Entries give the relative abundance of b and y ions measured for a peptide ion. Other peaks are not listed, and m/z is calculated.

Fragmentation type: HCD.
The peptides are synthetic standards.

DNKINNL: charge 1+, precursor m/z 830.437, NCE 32
- 230.077/14.0 "b2"
- 246.145/9.0 "y2"
- 358.172/57.0 "b3"
- 471.256/100.0 "b4"
- 585.299/35.0 "b5"
- 601.367/17.0 "y5"
- 699.342/15.0 "b6"
- 715.410/12.0 "y6"

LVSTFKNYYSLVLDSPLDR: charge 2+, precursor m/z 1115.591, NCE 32
- 175.119/33.0 "y1"
- 213.160/21.0 "b2"
- 290.146/3.0 "y2"
- 300.192/5.0 "b3"
- 401.239/6.0 "b4"
- 500.283/15.0 "y4"
- 548.308/4.0 "b5"
- 587.315/100.0 "y5"
- 676.403/3.0 "b6"
- 702.342/15.0 "y6"
- 790.446/10.0 "b7"
- 815.426/28.0 "y7"
- 841.941/7.0 "y14(2+)"
- 914.494/21.0 "y8"
- 915.475/9.0 "y15(2+)"
- 953.509/9.0 "b8"
- 965.999/1.0 "y16(2+)"
- 1009.515/7.0 "y17(2+)"
- 1027.578/16.0 "y9"
- 1059.049/2.0 "y18(2+)"
- 1114.610/35.0 "y10"
- 1116.572/4.0 "b9"
- 1203.604/3.0 "b10"
- 1277.674/40.0 "y11"
- 1316.688/1.0 "b11"
- 1415.757/2.0 "b12"
- 1440.737/39.0 "y12"
- 1554.780/54.0 "y13"
- 1643.868/2.0 "b14"
- 1682.875/18.0 "y14"
- 1829.943/5.0 "y15"

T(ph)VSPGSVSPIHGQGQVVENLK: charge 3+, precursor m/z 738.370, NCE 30
- 147.113/17.0 "y1"
- 260.197/6.0 "y2"
- 281.090/16.0 "b2"
- 368.122/12.0 "b3"
- 374.240/7.0 "y3"
- 503.282/8.0 "y4"
- 602.351/10.0 "y5"
- 604.823/33.0 "y11(2+)"
- 701.419/5.0 "y6"
- 709.891/19.0 "y13(2+)"
- 753.407/25.0 "y14(2+)"
- 802.941/12.0 "y15(2+)"
- 846.457/21.0 "y16(2+)"
- 874.968/50.0 "y17(2+)"
- 886.499/11.0 "y8"
- 923.495/100.0 "y18(2+)"
- 967.010/21.0 "y19(2+)"
- 1014.558/3.0 "y9"
- 1071.579/25.0 "y10"
- 1208.638/5.0 "y11"
- 1418.775/3.0 "y13"

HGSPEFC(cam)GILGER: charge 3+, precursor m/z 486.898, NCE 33
- 175.119/24.0 "y1"
- 195.088/12.0 "b2"
- 237.637/5.0 "y4(2+)"
- 254.611/3.0 "b5(2+)"
- 282.120/26.0 "b3"
- 294.179/1.0 "y5(2+)"
- 304.162/4.0 "y2"
- 328.145/5.0 "b6(2+)"
- 361.183/63.0 "y3"
- 379.172/3.0 "b4"
- 402.705/3.0 "y7(2+)"
- 436.671/2.0 "b8(2+)"
- 474.267/100.0 "y4"
- 508.215/81.0 "b5"
- 587.351/16.0 "y5"
- 644.373/87.0 "y6"
- 655.283/28.0 "b6"
- 804.403/25.0 "y7"
- 815.314/5.0 "b7"
- 872.336/28.0 "b8"
- 951.472/4.0 "y8"
- 985.420/7.0 "b9"

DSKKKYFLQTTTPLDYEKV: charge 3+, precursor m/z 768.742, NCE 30
- 246.181/30.4 "y2"
- 375.224/8.7 "y3"
- 432.229/21.7 "y7(2+)"
- 505.787/21.7 "b8(2+)"
- 538.287/21.7 "y4"
- 569.816/37.0 "b9(2+)"
- 620.340/30.4 "b10(2+)"
- 670.864/13.0 "b11(2+)"
- 704.372/13.0 "y12(2+)"
- 721.388/41.3 "b12(2+)"
- 769.914/26.1 "b13(2+)"
- 863.451/100.0 "y7"
- 883.970/21.7 "b15(2+)"
- 964.499/23.9 "y8"
- 965.501/21.7 "b16(2+)"
- 1010.567/17.4 "b8"
- 1030.023/26.1 "b17(2+)"
- 1065.546/19.6 "y9"
- 1166.594/28.3 "y10"